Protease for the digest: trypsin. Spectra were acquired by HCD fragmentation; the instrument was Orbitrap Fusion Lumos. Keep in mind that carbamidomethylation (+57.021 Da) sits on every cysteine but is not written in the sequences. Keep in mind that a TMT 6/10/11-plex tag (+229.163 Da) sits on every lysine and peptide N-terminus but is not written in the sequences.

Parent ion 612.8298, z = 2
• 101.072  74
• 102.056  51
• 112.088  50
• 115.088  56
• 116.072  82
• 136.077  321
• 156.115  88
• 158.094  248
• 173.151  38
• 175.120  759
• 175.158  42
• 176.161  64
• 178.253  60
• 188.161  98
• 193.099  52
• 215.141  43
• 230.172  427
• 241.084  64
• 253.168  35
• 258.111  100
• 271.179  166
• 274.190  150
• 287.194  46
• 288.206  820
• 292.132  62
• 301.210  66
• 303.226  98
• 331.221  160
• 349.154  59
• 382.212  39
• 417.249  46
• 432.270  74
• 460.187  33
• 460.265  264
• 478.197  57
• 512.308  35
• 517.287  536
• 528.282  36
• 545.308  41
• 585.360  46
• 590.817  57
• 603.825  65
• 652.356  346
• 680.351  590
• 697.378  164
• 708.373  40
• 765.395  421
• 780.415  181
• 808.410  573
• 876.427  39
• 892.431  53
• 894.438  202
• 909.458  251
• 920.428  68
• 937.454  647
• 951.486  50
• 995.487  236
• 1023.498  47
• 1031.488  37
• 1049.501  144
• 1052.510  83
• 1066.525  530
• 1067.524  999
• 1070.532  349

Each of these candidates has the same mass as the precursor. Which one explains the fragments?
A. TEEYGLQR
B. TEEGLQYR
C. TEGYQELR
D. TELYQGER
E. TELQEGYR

Best fit: C
Matches among the b and y ions: 5 for A, 5 for B, 13 for C, 5 for D and 5 for E.

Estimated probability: 99%
Assigned peaks:
175.120 → y1
288.206 → y2
417.249 → y3
545.308 → y4
708.373 → y5
765.395 → y6
894.438 → y7
331.221 → b1
460.265 → b2
517.287 → b3
680.351 → b4
808.410 → b5
937.454 → b6
158.094 → y1-17
271.179 → y2-17
528.282 → y4-17
876.427 → y7-18
920.428 → b6-17
303.226 → a1
432.270 → a2
652.356 → a4
780.415 → a5
909.458 → a6
603.825 → prec-18(2+)
258.111 → int. QE
292.132 → int. YQ
349.154 → int. GYQ
478.197 → int. EGYQ
101.072 → imm Q
102.056 → imm E
112.088 → imm R-17
136.077 → imm Y
230.172 → whole tag